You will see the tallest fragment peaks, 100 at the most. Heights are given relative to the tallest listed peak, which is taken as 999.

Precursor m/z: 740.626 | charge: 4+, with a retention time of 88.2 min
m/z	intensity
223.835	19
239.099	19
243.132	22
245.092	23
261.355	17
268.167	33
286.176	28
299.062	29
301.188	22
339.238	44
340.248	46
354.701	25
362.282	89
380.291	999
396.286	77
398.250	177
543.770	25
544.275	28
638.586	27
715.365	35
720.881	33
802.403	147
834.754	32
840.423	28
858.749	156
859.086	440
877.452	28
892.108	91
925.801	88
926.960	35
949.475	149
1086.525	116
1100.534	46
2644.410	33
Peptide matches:
* ALTVGGFIEEEKEDLLQHFSTANQGPK isolated at M+1 | good, 90%
Theoretical neutral mass: 2957.4771 Da | Intensity explained: 39% | Protein: RNA-binding protein 27 (RBM27, Q9P2N5) | Organism: Homo sapiens
Matched peaks: {"y3": 301.19, "y7": 715.37, "y8": 802.40, "y9": 949.48, "y10": 1086.53, "y10++": 543.77, "y13++": 720.88, "y19++": 1100.53, "y23+++": 858.75, "b3": 286.18, "b3-H2O": 268.17, "y10++ isotope": 544.28, "y23+++ isotope": 859.09}

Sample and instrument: Sample origin: Homo sapiens. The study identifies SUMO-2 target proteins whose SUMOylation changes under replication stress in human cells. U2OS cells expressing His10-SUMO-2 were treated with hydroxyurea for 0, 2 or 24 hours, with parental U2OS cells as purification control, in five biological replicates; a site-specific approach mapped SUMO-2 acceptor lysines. Experimental condition: strain: U2OS; treatment: hydroxyurea; time: 2 h; extract: His10-SUMO-2 conjugate purification (denaturing). Enzyme: trypsin. Peptide fragmentation: HCD.